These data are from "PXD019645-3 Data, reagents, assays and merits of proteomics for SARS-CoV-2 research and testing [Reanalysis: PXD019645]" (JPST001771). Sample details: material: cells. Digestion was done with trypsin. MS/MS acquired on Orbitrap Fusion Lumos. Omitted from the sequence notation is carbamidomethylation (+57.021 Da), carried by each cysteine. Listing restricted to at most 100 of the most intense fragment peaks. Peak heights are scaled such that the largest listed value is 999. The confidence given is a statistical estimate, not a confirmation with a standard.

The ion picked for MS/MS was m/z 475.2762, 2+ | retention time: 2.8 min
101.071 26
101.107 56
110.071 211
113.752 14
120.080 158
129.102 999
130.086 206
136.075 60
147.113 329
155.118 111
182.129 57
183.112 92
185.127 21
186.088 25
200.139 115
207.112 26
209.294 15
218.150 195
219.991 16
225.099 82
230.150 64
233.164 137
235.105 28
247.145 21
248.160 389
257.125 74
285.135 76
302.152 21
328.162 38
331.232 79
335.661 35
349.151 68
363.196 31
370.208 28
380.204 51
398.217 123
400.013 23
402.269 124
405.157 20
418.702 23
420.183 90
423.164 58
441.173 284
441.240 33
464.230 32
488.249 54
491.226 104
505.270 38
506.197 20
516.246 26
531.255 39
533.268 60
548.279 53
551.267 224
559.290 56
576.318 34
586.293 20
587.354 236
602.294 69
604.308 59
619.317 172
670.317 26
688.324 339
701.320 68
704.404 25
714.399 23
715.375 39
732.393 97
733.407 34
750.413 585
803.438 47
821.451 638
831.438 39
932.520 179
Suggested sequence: KAYGQALAK (99%)
Mods: none; Calculated mass: 948.5393 Da; Precursor error: -1.5 ppm; Share of listed intensity explained: 58%; Cleavages seen: 7 of 8; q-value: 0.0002; Order not fixed by the main ion series: G4-Q5
Fragment annotation:
101.071	imm(Q)
101.107	a1
129.102	y1-H2O
130.086	y1-NH3
136.075	imm(Y)
147.113	y1
182.129	b2-H2O
183.112	b2-NH3
185.127	int. AL
186.088	int. GQ
200.139	b2
207.112	int. AY-CO
218.150	y2
235.105	int. AY
257.125	int. GQA
331.232	y3
349.151	int. YGQ
363.196	b3
370.208	int. GQAL
402.269	y4
420.183	int. AYGQ
531.255	b5-NH3
548.279	b5
587.354	y6
602.294	b6-NH3
619.317	b6
704.404	a7
714.399	b7-H2O
715.375	b7-NH3
732.393	b7
750.413	y7
803.438	b8
821.451	y8